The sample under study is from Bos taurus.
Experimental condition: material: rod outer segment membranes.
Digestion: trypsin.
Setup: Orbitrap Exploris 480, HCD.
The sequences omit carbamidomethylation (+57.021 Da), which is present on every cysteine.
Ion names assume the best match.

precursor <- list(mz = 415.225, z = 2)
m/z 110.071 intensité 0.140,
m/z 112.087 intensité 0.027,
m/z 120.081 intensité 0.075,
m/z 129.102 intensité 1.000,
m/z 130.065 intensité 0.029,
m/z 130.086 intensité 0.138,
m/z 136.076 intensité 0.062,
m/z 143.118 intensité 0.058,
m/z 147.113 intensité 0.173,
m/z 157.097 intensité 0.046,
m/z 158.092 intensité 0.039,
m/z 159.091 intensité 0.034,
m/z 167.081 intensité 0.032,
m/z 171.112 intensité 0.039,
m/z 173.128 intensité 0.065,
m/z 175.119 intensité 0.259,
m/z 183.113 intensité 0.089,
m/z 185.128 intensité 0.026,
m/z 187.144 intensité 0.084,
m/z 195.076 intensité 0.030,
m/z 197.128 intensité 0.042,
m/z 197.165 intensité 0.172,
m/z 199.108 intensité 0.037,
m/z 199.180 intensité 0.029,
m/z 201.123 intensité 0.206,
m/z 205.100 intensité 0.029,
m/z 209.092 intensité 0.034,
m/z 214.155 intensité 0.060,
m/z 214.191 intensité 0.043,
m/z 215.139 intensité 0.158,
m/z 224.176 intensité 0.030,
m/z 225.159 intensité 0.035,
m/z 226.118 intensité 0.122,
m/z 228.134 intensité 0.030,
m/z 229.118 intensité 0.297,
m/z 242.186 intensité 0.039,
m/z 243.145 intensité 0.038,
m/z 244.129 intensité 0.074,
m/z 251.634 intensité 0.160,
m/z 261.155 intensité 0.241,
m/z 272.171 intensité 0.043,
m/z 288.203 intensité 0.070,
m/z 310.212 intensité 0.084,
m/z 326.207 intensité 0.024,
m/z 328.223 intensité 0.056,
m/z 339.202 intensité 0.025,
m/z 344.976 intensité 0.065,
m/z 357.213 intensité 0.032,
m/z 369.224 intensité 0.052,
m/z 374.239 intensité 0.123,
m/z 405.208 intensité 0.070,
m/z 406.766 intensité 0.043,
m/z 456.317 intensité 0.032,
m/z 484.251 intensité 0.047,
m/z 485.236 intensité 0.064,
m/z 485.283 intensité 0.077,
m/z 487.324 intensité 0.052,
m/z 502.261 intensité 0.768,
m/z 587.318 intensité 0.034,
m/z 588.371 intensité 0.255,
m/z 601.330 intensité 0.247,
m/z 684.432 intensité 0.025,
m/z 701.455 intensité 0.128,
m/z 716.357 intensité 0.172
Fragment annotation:
* 112.087 = imm R-NH3
* 158.092 = y1-NH3
* 175.119 = y1
* 201.123 = a2
* 229.118 = b2
* 251.634 = y4++
* 405.208 = y3
* 484.251 = y4-H2O
* 485.236 = y4-NH3
* 502.261 = y4
* 601.330 = y5
* 716.357 = y6
Best match: LDVPTER (0.98)
PTMs: none; Matched intensity: 34%; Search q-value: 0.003; Source protein: Ermin (ERMN, Q3ZBR9); Neutral mass: 828.435 Da; Order not shown by the fragments: T5-E6